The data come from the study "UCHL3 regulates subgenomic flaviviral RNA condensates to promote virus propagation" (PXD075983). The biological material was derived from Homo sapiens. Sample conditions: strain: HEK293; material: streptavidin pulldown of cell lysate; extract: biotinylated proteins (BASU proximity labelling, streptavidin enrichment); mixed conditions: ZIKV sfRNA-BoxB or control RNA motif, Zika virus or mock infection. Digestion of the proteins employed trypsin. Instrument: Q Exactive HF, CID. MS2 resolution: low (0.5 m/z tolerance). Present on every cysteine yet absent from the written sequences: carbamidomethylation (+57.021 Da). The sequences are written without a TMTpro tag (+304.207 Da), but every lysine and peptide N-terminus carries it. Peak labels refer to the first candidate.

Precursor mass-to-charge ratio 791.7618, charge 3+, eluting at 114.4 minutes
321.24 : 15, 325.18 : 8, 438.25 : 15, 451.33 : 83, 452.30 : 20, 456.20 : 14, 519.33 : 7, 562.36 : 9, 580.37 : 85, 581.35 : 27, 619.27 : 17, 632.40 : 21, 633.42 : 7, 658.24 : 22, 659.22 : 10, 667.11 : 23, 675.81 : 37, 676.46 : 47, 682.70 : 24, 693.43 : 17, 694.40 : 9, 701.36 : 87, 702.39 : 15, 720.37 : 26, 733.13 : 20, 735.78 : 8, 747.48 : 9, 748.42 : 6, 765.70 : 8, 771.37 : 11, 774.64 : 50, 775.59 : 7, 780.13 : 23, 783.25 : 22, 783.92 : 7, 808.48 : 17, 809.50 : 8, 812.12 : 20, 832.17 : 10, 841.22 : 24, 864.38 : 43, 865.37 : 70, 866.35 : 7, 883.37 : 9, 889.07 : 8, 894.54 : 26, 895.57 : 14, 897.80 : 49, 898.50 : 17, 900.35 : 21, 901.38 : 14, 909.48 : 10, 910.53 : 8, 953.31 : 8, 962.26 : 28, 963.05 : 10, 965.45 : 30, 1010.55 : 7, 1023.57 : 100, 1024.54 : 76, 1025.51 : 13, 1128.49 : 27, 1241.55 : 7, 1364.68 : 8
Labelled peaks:
451.33 y(1)
580.37 y(2)
693.43 y(3)
808.48 y(4)
909.48 y(5)
1010.55 y(6)
675.81 y(9)²⁺
519.33 b(2)
632.40 b(3)
747.48 b(4)
894.54 b(5)
1023.57 b(6)
682.70 b(9)²⁺
733.13 b(10)²⁺
841.22 b(12)²⁺
897.80 b(13)²⁺
962.26 b(14)²⁺
562.36 y(2)-H2O
774.64 b(11)-H2O²⁺
452.30 y(1) 13C
581.35 y(2) 13C
633.42 b(3) 13C
694.40 y(3) 13C
809.50 y(4) 13C
895.57 b(5) 13C
1024.54 b(6) 13C
Putative IDs: {"TIIDFEPNETTDLEK": "confident, 99%"}
Modified residues: only the fixed ones | Chemical formula: C93[13C]14H171N19[15N]4O36 | Monoisotopic mass: 2372.2608 Da | Matched intensity: 52% | Protein match: Probable helicase with zinc finger domain (HELZ, P42694) | Location: 412-426 | Organism: Homo sapiens